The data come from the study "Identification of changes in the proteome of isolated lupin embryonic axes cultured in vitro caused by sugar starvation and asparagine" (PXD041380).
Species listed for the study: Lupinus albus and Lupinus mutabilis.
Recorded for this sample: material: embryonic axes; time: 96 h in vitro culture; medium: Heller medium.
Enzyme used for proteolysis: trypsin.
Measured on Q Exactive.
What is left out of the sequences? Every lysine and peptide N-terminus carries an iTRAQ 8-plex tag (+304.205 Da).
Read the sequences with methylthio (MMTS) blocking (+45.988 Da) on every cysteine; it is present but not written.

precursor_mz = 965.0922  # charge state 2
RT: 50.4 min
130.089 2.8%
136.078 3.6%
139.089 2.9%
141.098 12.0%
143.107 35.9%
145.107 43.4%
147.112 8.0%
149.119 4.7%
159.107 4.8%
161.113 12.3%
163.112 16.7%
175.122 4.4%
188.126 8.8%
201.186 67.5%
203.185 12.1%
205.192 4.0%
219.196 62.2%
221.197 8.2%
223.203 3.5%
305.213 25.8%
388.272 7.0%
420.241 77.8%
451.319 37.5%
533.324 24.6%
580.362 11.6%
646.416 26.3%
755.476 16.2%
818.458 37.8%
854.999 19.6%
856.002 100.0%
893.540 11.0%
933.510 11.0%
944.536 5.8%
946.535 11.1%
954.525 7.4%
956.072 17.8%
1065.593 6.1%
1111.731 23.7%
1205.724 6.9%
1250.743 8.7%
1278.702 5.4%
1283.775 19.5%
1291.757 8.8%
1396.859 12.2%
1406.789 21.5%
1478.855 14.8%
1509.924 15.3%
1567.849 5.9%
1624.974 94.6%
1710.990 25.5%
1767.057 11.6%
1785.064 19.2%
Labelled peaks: 451.319 y1 +K, 580.362 y2 +E, 1111.731 y4 +KV, 1283.775 y6 +GD, 1396.859 y7 +L, 755.476 y8++ +I, 420.241 b1 +D, 533.324 b2 +I, 646.416 b3 +L, 818.458 b5 +GD, 1250.743 b6 +K, 1478.855 b8 +VE, 305.213 cleaved tag
Candidate: DILGDKVEK 99%
Calculated mass: 1928.1711 Da
Precursor error: -0.6 ppm
Intensity explained: 32%
Precursor neutral mass: 1928.170 Da
Order taken from the database: G4-D5